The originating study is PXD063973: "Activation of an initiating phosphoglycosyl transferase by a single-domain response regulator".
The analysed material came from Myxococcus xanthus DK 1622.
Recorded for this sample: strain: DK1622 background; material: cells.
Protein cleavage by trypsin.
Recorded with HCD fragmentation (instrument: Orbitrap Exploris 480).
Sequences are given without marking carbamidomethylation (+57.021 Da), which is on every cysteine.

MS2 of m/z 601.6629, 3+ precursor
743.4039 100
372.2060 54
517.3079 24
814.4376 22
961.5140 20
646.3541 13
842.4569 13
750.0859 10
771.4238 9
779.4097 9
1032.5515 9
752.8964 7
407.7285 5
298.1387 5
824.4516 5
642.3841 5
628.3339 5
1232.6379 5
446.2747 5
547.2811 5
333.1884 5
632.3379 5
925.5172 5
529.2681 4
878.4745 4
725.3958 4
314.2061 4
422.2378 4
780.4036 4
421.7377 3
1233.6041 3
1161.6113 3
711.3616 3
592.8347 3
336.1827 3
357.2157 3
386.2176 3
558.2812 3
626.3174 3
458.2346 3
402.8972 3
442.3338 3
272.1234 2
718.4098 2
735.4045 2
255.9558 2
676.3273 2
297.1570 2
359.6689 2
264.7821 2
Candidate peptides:
- TIVSGIAEAFAPEALTGR (90%)
Modified residues: none; Formula: C80H131N21O26; Mass error: +5.2 ppm; Bond coverage: 11 of 17; Order taken from the database: T1-V3, S4-I6, T16-R18
Labelled peaks: 272.1234 = internal AEA; 298.1387 = internal APE; 314.2061 = b3; 333.1884 = y3; 357.2157 = internal IVSG; 372.2060 = y7++; 407.7285 = y8++; 446.2747 = y4; 517.3079 = y5; 628.3339 = y6-H2O; 642.3841 = b7; 646.3541 = y6; 725.3958 = y7-H2O; 743.4039 = y7; 771.4238 = b8; 814.4376 = y8; 824.4516 = b9-H2O; 842.4569 = b9; 961.5140 = y9; 1032.5515 = y10; 1161.6113 = y11; 1232.6379 = y12